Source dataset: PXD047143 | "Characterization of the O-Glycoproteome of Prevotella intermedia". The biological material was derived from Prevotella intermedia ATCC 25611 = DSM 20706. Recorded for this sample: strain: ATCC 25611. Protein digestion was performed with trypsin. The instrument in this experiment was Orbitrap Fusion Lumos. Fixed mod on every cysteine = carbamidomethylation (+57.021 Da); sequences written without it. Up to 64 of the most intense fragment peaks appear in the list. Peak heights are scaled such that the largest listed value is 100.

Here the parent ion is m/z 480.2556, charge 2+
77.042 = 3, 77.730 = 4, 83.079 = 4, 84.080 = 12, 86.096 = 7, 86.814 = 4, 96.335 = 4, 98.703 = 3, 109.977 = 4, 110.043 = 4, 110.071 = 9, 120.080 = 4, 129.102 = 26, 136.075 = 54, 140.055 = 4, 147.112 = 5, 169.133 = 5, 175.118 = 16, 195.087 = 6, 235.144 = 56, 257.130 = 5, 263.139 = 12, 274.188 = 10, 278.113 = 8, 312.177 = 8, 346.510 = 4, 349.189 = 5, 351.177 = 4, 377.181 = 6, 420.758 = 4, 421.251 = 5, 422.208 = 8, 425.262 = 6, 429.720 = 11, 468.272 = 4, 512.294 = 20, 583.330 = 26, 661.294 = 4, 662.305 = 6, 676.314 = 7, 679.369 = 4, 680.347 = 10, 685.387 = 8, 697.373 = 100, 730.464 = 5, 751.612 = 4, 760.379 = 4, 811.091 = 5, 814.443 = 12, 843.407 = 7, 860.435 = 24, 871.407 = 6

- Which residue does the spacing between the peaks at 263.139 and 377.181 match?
  For a gap of 114.042, the match is asparagine (N), with residue mass 114.043.

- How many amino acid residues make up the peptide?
  Peptide length = 8 residues.

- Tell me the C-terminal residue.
  Arginine (R).

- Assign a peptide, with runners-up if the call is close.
  VYNASIHR (99%)

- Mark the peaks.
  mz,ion
86.096,immonium L/I
110.071,immonium H
136.075,immonium Y
175.118,y1
235.144,a2
263.139,b2
278.113,int YN
312.177,y2
349.189,y6++
377.181,b3
422.208,y7-NH3++
425.262,y3
512.294,y4
583.330,y5
680.347,y6-NH3
697.373,y6
843.407,y7-NH3
860.435,y7

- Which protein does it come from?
  M3 family peptidase (D2S45_04730, A0A424Z924), residues 274 to 281; the same sequence is also encoded elsewhere (other genes: 13).

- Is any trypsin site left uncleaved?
  Missed sites: 0.

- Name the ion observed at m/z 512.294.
  The ion y4 gives the peak at m/z 512.294; it corresponds to the last 4 residues (SIHR), charge 1+.